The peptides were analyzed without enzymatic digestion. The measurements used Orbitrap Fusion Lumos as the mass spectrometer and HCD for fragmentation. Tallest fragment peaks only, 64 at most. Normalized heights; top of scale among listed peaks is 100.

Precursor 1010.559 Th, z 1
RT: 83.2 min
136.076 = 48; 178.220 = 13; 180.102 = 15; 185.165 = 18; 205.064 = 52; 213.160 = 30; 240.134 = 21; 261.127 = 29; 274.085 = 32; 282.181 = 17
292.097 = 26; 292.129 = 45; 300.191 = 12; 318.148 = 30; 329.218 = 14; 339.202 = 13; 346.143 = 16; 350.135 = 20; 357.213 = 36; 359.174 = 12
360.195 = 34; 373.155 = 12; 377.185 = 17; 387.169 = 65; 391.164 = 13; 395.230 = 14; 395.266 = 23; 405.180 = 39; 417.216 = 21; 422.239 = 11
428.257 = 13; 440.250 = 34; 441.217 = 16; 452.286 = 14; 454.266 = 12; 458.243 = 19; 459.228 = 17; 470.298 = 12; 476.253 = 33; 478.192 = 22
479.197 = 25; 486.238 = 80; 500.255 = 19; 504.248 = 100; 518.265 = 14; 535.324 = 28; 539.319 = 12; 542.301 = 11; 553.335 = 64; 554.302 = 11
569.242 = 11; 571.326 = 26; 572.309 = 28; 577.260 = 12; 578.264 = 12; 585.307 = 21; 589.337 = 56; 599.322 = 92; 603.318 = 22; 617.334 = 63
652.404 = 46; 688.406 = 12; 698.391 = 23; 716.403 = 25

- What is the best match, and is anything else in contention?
  VLM(ox)GSLVYL (almost certain)

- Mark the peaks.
  136.076 Imm-Y, 185.165 a2, 213.160 b2, 274.085 int. M(ox)GS-H2O, 282.181 int. SLV-H2O, 292.097 int. M(ox)GS, 300.191 int. SLV, 318.148 int. LM(ox)G, 357.213 int. GSLV, 360.195 b3, 405.180 int. LM(ox)GS, 417.216 b4, 440.250 b5-CH4SO, 476.253 a5, 486.238 b5-H2O, 504.248 b5, 553.335 b6-CH4SO, 589.337 a6, 599.322 b6-H2O, 617.334 b6, 652.404 b7-CH4SO, 688.406 a7, 698.391 b7-H2O, 716.403 b7

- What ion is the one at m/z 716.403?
  The peak at m/z 716.403 is the ion b7, which here means the first 7 residues (VLMGSLV), charge 1+.

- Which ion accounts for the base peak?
  m/z 504.248, ion b5, the first 5 residues (VLMGS), charge 1+.